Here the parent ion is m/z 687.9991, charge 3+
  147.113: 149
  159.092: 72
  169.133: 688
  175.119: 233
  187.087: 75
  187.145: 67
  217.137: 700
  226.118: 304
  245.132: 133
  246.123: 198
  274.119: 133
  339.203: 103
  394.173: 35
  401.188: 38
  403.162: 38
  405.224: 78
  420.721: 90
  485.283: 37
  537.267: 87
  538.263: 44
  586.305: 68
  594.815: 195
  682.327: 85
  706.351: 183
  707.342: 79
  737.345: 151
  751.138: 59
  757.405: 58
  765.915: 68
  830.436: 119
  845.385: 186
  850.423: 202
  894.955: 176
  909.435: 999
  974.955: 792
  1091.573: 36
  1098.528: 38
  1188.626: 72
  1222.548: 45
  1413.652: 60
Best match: IMTFRPSMEEFREFNK
P(correct): 90%
Other possibilities: none
Mods: none
Precursor error: -2.8 ppm
Explained intensity: 47%
Bonds covered: 7 of 15
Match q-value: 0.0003
Protein's organism: Mus musculus
Measured neutral mass: 2060.975 Da
Order taken from the database: T3-R5, P6-M8, F11-R12, E13-N15
Fragment matches:
147.113,y1
217.137,a2
245.132,b2
405.224,int TFR
420.721,y6(2+)
537.267,y4
682.327,precursor-17(3+)
909.435,y14(2+)
974.955,y15(2+)
1098.528,y8
1222.548,b10
1413.652,y11

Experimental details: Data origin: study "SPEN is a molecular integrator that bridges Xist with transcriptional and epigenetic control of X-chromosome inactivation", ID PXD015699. Source organism: Mus musculus. Experimental condition: material: nuclear extract; extract: GFP-trap immunoprecipitate. Protein digestion was performed with trypsin. MS2 spectra: HCD, acquired on Q Exactive HF-X.